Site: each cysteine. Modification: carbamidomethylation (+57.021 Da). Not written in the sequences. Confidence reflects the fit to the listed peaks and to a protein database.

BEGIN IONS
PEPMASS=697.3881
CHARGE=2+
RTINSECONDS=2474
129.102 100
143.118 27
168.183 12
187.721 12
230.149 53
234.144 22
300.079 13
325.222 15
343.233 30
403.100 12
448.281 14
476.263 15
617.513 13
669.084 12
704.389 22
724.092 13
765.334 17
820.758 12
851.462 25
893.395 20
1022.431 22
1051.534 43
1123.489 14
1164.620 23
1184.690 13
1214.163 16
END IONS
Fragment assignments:
129.102 → y1-H2O
230.149 → b2
234.144 → y2
325.222 → b3-H2O
343.233 → b3
704.389 → y6
851.462 → y7
1051.534 → y9
1164.620 → y10
Best candidate: TKIEAFQTQISK
Assignment confidence: probable, 90%
Theoretical neutral mass: 1392.7613 Da; Error: +0.3 ppm; Cleavages seen: 5 of 11; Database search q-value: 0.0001; Protein match: Proteasome activator complex subunit 1 (PSME1, A0A671VJV3); Order not fixed by the main ion series: T1-K2, E4-A5, Q7-I10, S11-K12
Probably mixed in: GLTTEQCEAMVR (2+, m/z 697.82): y4 476.263, y6 765.334, y7 893.395, y8 1022.431, y9 1123.489

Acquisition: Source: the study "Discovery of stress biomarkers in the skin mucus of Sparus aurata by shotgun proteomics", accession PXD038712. The specimen is from Sparus aurata. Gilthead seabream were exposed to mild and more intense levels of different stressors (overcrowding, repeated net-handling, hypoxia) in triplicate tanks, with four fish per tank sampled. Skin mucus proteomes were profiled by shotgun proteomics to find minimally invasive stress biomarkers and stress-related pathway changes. Recorded for this sample: material: skin mucus; treatment: hypoxia. Protease for the digest: trypsin. Spectra from Q Exactive.